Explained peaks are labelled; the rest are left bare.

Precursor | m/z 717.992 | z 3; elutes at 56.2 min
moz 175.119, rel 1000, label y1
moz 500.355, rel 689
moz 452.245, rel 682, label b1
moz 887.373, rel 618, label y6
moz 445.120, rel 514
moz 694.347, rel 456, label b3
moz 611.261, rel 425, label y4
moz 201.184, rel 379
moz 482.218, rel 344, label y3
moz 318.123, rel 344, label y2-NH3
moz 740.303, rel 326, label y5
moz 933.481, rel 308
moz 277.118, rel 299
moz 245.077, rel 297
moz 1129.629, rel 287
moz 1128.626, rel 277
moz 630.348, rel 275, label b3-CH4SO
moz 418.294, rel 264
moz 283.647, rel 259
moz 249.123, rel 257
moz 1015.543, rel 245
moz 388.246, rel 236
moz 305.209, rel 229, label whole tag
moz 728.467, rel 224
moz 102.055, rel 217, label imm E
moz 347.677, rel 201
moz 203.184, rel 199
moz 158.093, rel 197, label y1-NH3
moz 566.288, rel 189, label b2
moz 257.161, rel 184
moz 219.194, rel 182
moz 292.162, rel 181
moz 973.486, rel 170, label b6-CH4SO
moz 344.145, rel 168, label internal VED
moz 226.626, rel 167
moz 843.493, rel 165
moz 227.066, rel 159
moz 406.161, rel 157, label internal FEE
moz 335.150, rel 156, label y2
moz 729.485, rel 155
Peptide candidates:
  [iTRAQ8plex]-M[Oxidation]NQVEDEVFEEFC[Carbamidomethyl]R - 0.99
Modifications: an iTRAQ 8-plex tag on the N-terminus, oxidation on M1 and carbamidomethylation on C13; Chemical formula: C84[13C]7H138N23[15N]O32S2; Matched intensity: 49%; Bonds covered: 9 of 13; Measured neutral mass: 2150.954 Da; Residues the ladder does not order: V4-V8

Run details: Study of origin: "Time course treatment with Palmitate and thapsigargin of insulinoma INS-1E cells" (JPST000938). Taxonomy: Rattus rattus. Sample conditions: material: INS-1E insulinoma cells; strain: INS-1E. Digestion enzyme: trypsin. These are HCD spectra acquired on LTQ Orbitrap Velos.